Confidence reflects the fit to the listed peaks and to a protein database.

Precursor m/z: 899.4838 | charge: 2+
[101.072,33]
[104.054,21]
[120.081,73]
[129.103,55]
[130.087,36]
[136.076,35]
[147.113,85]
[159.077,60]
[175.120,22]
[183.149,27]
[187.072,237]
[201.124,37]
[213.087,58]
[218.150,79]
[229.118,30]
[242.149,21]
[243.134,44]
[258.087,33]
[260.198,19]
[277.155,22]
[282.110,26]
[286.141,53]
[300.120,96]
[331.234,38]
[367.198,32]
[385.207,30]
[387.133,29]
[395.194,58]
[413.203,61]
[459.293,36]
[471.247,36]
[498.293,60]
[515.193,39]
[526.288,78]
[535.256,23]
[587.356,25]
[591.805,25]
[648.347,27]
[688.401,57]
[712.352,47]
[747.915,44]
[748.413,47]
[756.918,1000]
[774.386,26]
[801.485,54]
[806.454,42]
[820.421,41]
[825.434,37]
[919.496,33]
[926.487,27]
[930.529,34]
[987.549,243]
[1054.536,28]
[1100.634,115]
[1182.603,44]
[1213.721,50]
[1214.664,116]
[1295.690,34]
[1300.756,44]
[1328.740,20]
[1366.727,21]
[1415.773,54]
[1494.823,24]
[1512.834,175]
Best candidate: DAVPDSLLGELTQQLAK
Posterior probability: 0.99
Chemical formula: C78H132N20O28 | Theoretical neutral mass: 1796.9520 Da | Precursor error: +0.6 ppm | Bond coverage: 15 of 16 | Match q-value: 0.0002 | Protein: Macrophage migration inhibitory factor (MIF, Q02960)
Peak annotations:
147.113  y1
218.150  y2
331.234  y3
459.293  y4
587.356  y5
688.401  y6
801.485  y7
930.529  y8
987.549  y9
1100.634  y10
1213.721  y11
1300.756  y12
1415.773  y13
1512.834  y14
756.918  y14^2+
806.454  y15^2+
187.072  b2
286.141  b3
129.103  y1-18
130.087  y1-17
201.124  y2-17
1494.823  y14-18
747.915  y14-18^2+
159.077  a2
213.087  internal-PD
242.149  internal-QL
243.134  internal-EL
282.110  internal-PDS-18
300.120  internal-PDS
413.203  internal-PDSL
526.288  internal-PDSLL
101.072  imm(Q)
748.413  y14-18^2+ M+1

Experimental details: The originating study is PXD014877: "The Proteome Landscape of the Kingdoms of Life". The sample: organism: Gallus gallus; fraction: high-pH fraction 7. Proteolytic enzyme: trypsin. Note that the data were acquired on Q Exactive with HCD fragmentation.